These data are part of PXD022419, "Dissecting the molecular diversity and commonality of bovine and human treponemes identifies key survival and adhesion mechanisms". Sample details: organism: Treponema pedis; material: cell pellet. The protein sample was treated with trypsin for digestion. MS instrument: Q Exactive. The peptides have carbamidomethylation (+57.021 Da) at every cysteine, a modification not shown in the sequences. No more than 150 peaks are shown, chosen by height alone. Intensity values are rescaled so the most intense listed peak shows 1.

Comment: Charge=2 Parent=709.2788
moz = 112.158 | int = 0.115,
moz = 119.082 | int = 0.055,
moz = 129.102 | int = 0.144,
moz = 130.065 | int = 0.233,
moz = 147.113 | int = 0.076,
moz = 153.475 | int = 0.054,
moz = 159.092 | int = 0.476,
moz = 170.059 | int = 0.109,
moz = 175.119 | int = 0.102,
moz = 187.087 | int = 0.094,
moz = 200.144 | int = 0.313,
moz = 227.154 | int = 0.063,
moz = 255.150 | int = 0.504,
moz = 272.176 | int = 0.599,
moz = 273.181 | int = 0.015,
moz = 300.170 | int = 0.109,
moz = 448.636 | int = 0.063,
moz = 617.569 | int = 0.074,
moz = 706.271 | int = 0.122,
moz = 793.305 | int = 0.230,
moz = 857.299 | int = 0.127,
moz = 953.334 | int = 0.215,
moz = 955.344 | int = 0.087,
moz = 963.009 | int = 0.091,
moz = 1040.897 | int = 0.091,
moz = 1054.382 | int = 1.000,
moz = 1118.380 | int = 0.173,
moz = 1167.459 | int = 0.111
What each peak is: 175.119 [y1], 857.299 [y6], 1118.380 [y8], 300.170 [b2], 955.344 [b7], 706.271 [y5-CH4SO], 793.305 [y6-CH4SO], 953.334 [y7-CH4SO], 1054.382 [y8-CH4SO], 272.176 [a2], 159.092 [Imm-W], 273.181 [a2 isotope]
Proposed peptide: WLTCSCM[Oxidation]QCR, probability 90%
Modified residues: oxidation on M7; Calculated monoisotopic mass: 1416.5407 Da; Share of listed intensity explained: 60%; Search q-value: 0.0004; From protein: Late competence development protein ComFB (TPE_2529, S6A514)